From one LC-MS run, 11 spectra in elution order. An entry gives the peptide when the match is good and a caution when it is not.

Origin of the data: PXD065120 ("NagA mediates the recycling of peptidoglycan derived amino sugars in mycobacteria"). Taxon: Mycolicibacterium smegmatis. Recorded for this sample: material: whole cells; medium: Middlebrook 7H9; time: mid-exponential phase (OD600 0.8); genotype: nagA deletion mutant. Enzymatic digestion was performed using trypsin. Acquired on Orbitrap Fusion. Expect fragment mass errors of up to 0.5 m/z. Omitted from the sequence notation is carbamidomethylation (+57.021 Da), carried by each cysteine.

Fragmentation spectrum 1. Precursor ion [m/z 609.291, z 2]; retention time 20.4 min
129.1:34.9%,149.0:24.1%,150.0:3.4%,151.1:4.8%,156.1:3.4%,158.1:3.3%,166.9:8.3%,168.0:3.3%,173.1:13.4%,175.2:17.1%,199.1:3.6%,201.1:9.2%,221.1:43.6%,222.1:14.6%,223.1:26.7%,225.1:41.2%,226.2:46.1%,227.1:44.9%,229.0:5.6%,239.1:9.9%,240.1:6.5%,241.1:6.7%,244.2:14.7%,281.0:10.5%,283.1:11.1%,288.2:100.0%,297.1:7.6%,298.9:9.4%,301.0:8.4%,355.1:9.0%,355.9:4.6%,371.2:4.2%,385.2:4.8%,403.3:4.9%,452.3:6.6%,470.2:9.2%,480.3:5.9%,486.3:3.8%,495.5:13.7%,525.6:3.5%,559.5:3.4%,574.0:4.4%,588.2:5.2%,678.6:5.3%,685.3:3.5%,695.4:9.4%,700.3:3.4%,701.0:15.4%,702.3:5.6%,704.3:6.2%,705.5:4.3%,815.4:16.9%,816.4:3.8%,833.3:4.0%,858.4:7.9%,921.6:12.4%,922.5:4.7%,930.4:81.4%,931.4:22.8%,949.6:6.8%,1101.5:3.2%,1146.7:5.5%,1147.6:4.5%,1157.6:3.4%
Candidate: VEREGEDDLR 99%
Fragment assignments: y1 +R at 175.2, y2 +L at 288.2, y3 +D at 403.3, y6 +GED at 704.3, y7 +E at 833.3, y8(2+) +R at 495.5, b2 +VE at 229.0, b6 at 700.3, b7 +D at 815.4, b8 +D at 930.4, y1-17 at 158.1, y9-17 at 1101.5, a2 at 201.1, b8+i at 931.4

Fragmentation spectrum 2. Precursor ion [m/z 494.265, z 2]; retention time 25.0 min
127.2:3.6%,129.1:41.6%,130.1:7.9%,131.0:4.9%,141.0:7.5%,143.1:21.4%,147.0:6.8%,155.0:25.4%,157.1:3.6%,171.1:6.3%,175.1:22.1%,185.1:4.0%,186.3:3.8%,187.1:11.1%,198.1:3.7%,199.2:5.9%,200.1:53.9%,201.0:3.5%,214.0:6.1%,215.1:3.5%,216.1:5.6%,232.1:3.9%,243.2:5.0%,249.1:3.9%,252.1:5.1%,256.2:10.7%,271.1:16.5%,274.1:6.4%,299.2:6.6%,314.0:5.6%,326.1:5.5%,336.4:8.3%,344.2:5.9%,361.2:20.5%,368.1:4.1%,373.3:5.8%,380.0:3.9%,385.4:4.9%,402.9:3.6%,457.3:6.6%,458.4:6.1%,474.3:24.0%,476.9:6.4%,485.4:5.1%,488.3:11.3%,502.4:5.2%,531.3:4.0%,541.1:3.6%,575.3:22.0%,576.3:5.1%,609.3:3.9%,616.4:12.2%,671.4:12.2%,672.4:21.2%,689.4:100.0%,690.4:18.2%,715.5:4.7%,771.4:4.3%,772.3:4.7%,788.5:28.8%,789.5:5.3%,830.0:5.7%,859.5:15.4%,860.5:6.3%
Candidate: GAAVNTLGER 99%
Fragment assignments: y1 +R at 175.1, y3 +GE at 361.2, y4 +L at 474.3, y5 +T at 575.3, y6 +N at 689.4, y7 +V at 788.5, y8 +A at 859.5, b2 +GA at 129.1, b3 +A at 200.1, b4 +V at 299.2, y1-18 at 157.1, y3-17 at 344.2, y6-18 at 671.4, y6-17 at 672.4, y6-18(2+) at 336.4, b7-18 at 609.3, a4 at 271.1, y5+i at 576.3, y6+i at 690.4, y7+i at 789.5, y8+i at 860.5

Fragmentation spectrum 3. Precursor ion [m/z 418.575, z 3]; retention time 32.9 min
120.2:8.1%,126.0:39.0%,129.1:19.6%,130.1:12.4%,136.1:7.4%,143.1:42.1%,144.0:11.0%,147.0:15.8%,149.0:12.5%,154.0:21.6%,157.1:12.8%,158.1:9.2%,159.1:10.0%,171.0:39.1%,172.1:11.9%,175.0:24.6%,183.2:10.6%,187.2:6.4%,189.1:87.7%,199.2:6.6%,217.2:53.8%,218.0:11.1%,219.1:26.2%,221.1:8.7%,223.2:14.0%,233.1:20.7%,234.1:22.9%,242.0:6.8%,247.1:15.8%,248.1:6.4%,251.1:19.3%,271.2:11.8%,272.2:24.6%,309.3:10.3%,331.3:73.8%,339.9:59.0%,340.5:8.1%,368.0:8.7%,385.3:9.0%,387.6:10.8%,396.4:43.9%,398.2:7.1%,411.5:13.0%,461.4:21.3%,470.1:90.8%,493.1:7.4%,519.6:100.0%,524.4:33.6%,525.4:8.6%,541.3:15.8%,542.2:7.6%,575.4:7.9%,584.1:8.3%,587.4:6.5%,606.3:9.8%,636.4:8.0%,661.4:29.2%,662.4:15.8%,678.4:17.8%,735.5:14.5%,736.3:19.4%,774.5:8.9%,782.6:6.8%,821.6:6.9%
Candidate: SEVFIHLRPR 99%
Fragment assignments: y1 +R at 175.0, y2 +P at 272.2, y4 +LR at 541.3, y4(2+) at 271.2, y5 +H at 678.4, y5(2+) at 339.9, y6(2+) +I at 396.4, y7(2+) +F at 470.1, y8(2+) +V at 519.6, y9(2+) +E at 584.1, b2 +SE at 217.2, y1-18 at 157.1, y5-17 at 661.4, y6-17 at 774.5, b2-18 at 199.2, a2 at 189.1, immonium F at 120.2, y4+i at 542.2, y5-17+i at 662.4

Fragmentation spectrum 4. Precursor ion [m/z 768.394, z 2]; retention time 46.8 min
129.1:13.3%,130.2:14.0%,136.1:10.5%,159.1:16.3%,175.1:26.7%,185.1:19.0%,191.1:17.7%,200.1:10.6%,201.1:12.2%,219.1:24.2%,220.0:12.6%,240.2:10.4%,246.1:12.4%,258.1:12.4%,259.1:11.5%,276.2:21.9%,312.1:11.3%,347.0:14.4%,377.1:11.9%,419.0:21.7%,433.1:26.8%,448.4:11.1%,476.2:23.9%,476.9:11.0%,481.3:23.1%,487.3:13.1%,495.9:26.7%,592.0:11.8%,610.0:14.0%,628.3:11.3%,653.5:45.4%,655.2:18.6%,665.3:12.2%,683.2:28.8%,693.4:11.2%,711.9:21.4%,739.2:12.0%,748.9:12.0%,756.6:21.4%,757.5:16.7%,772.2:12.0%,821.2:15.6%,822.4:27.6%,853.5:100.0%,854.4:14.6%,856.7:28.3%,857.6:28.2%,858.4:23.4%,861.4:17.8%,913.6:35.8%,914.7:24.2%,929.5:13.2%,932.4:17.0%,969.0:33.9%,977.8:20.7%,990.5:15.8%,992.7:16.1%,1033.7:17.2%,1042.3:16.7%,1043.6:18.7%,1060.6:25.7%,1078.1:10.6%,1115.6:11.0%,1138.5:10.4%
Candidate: SDDDIHPQVAAVLR 99%
Fragment assignments: y1 +R at 175.1, y6 at 628.3, y8 +PQ at 853.5, y9 +H at 990.5, y11(2+) +DI at 610.0, b4 at 433.1, b6 +IH at 683.2, b2-18 at 185.1, b6-18 at 665.3, a6 at 655.2, y8+i at 854.4

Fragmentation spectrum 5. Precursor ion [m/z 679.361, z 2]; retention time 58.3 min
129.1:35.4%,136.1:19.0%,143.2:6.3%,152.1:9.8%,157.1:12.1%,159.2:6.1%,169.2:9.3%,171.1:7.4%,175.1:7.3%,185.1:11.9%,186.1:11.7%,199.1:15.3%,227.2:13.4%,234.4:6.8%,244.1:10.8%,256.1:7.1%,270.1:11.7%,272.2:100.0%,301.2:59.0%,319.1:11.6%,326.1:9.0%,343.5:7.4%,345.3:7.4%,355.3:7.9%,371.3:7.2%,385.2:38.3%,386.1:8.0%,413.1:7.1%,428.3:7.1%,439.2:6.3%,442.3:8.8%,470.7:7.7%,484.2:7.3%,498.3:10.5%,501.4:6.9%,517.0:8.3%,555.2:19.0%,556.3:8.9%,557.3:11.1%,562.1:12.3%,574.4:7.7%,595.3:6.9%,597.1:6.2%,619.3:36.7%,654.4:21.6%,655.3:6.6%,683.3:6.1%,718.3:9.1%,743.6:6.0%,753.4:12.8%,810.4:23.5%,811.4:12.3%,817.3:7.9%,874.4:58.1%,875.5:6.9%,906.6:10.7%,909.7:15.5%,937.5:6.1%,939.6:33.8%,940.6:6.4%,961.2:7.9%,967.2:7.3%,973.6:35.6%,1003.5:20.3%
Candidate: DGVLVGVVGGGM[Oxidation]PGK 99%
Fragment assignments: y3 +PGK at 301.2, y6 +GGM[Oxidation] at 562.1, y7 +G at 619.3, y8 +V at 718.3, y9 +V at 817.3, y10 +G at 874.4, y11 +V at 973.6, b3 +DGV at 272.2, b4 +L at 385.2, b5 +V at 484.2, y1-18 at 129.1, a3 at 244.1, b4+i at 386.1, y10+i at 875.5

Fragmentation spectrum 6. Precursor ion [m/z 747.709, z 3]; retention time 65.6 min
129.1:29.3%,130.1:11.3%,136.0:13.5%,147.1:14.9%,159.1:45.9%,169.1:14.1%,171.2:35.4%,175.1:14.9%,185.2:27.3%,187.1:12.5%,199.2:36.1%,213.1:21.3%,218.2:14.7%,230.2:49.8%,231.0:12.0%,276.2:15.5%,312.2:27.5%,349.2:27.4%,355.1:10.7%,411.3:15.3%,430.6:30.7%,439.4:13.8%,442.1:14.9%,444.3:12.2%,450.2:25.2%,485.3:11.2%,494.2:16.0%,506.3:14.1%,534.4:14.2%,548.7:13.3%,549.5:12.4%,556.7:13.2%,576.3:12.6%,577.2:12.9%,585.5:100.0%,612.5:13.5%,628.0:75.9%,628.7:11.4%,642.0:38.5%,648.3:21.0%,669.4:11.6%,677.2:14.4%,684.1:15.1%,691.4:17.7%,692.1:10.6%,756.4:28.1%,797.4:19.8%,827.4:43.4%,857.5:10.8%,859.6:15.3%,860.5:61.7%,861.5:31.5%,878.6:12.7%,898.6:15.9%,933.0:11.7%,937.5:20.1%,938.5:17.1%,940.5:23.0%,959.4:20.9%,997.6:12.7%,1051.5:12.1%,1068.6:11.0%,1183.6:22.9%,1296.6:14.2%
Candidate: TGAFFAHQHDGIVPDVVTMAK 99%
Fragment assignments: y1 +K at 147.1, y2 +A at 218.2, y3 +M at 349.2, y3(2+) at 175.1, y4 +T at 450.2, y6 +VV at 648.3, y8 +PD at 860.5, y9 +V at 959.4, y16(2+) at 859.6, y17(2+) +F at 933.0, b2 +TG at 159.1, b3 +A at 230.2, b10(2+) at 556.7, b11(2+) +G at 585.5, b12(2+) +I at 642.0, b15(2+) +VPD at 797.4, b5-18 at 506.3, b11-18(2+) at 576.3, b8(2+) or y8(2+) at 430.6, y13(2+) or b13(2+) at 691.4, b9 or y18-18(2+) at 997.6, y8+i at 861.5

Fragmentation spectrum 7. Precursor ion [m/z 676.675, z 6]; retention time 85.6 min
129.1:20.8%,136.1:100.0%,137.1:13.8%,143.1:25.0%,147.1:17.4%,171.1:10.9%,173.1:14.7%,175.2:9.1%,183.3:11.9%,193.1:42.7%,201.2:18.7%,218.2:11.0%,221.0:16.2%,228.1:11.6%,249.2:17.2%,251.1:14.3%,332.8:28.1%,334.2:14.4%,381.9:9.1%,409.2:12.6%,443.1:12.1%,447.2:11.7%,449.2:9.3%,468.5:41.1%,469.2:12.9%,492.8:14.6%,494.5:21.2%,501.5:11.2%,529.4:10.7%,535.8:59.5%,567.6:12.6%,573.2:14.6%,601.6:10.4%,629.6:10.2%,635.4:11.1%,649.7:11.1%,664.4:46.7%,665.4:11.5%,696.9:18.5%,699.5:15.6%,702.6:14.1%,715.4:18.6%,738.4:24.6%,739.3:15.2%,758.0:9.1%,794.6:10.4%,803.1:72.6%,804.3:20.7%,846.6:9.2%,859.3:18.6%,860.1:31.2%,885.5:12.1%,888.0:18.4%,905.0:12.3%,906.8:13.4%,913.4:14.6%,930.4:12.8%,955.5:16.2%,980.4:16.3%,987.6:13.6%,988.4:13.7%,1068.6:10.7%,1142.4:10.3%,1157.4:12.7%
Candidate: YLLHMGQSGIGLPDESYFRDEQHAEILAGYPVHIAK 90%
Fragment assignments: y1 +K at 147.1, y2 +A at 218.2, y4 +HI at 468.5, y6 +PV at 664.4, y6(2+) at 332.8, y9 +AGY at 955.5, y10 +L at 1068.6, b6 at 715.4, b8 +QS at 930.4, b9 +G at 987.6, b9(2+) at 494.5, y1-18 at 129.1, b8-17 at 913.4, a2 at 249.2, immonium Y at 136.1, y6+i at 665.4

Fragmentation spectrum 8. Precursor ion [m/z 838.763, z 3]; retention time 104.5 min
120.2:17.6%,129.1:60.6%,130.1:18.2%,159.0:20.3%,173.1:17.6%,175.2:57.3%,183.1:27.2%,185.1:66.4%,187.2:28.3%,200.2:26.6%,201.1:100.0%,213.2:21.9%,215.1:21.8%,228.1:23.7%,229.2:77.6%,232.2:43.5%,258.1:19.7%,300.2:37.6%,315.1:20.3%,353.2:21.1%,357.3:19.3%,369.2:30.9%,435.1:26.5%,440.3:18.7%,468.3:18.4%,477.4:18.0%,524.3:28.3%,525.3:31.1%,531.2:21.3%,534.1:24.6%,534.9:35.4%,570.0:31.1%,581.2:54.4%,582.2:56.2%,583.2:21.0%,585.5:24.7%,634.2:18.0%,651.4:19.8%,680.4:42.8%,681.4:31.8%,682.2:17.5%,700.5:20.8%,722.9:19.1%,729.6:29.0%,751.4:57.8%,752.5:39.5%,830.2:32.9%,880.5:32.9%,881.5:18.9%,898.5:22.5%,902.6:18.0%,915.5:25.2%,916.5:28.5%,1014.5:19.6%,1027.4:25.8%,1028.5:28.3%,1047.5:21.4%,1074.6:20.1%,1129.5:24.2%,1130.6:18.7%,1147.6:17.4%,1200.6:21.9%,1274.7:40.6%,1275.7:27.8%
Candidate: DLASAQQINEAVGAVFAEHQIFR 90%
Fragment assignments: y1 +R at 175.2, y3 +IF at 435.1, y5 +HQ at 700.5, y8 +FAE at 1047.5, y8(2+) at 524.3, y11 +GAV at 1274.7, y13(2+) +AV at 722.9, y14(3+) +E at 525.3, b2 +DL at 229.2, b3 +A at 300.2, y9-17 at 1129.5, b4-18 at 369.2, b5-18 at 440.3, a2 at 201.1, immonium F at 120.2, y9-17+i at 1130.6, y11+i at 1275.7

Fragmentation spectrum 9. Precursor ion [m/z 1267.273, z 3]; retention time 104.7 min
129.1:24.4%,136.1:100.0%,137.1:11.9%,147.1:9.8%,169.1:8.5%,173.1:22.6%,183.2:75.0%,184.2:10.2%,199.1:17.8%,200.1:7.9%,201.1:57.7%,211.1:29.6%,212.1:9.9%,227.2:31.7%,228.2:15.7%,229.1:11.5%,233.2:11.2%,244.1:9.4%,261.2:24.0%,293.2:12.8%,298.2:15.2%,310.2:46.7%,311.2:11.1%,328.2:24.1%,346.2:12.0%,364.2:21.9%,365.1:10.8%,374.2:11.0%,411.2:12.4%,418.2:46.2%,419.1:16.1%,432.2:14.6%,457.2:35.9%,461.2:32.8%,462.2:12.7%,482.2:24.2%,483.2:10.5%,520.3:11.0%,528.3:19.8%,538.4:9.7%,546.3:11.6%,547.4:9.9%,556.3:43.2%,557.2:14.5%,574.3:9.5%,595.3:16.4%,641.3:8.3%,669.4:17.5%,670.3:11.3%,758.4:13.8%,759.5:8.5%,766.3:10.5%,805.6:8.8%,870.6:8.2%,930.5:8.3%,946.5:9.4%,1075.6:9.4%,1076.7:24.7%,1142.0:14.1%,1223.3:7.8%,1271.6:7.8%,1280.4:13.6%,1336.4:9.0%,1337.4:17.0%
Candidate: AEYPLPETEVINYEVVTDKPWSGFNYYLGDYK 90%
Fragment assignments: y1 +K at 147.1, y2 +Y at 310.2, y4 +GD at 482.2, y5 +L at 595.3, y5(2+) at 298.2, y6 +Y at 758.4, y13(2+) at 805.6, y18(2+) at 1076.7, y22(2+) at 1336.4, b2 +AE at 201.1, b3 +Y at 364.2, b4 +P at 461.2, b5 +L at 574.3, y1-18 at 129.1, y2-17 at 293.2, b3-18 at 346.2, b5-18 at 556.3, a2 at 173.1, a5 at 546.3, immonium Y at 136.1, b4+i at 462.2, y4+i at 483.2, b5-18+i at 557.2, y6+i at 759.5

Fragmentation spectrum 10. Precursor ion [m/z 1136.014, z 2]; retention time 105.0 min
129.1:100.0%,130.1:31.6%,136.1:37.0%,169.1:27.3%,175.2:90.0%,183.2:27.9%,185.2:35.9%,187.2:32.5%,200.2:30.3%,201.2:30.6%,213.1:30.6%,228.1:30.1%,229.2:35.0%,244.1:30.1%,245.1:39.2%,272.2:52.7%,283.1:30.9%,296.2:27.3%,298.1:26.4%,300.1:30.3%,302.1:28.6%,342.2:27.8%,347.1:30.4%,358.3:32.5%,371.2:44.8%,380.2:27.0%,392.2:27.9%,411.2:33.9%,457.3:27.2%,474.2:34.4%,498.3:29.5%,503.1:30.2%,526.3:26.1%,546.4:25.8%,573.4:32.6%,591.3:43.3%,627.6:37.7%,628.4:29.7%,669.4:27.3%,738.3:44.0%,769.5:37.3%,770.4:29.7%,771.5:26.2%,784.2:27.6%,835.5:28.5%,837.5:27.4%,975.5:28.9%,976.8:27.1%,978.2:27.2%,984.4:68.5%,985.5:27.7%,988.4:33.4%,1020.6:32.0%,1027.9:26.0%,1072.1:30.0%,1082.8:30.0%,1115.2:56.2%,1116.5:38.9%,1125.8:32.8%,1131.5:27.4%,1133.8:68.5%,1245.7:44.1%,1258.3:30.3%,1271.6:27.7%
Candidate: YVEEMGGM[Oxidation]NLFFVFGSGGSAR 55%; or YVEEM[Oxidation]GGMNLFFVFGSGGSAR 35%
Too few site-determining ions to place the modification firmly.
Fragment assignments for the first candidate: y1 +R at 175.2, y7 at 591.3, y8 +F at 738.3, y9 +V at 837.5, y10 +F at 984.4, y11 +F at 1131.5, b3 +YVE at 392.2, y2-18 at 228.1, b2-18 at 245.1, b4-18 at 503.1, y10+i at 985.5

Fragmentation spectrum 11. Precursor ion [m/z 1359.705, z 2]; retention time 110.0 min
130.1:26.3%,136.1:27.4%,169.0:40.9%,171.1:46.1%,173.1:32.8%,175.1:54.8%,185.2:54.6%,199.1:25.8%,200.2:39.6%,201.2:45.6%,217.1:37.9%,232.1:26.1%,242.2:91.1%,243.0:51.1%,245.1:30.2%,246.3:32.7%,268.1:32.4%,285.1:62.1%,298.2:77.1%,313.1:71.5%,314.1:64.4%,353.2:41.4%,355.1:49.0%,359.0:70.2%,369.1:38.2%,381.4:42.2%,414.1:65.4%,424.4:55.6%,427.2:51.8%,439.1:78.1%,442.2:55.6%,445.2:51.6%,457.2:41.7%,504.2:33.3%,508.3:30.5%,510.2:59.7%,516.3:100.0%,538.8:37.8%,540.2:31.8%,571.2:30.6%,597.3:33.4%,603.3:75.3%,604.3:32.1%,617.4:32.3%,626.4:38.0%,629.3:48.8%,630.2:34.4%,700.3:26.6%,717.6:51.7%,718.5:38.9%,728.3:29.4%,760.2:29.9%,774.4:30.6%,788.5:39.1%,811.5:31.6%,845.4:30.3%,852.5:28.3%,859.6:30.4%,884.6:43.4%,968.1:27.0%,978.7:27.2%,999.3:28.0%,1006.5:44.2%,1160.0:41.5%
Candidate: LGAALEPAEFALLDDADFAANPFLVK 90%
Fragment assignments: y2 +VK at 246.3, y5 +PFL at 603.3, y7 +AN at 788.5, y8 +A at 859.6, y9 +F at 1006.5, b2 +LG at 171.1, b3 +A at 242.2, b4 +A at 313.1, b9 at 852.5, b10 +F at 999.3, y1-17 at 130.1, y6-17 at 700.3, y5+i at 604.3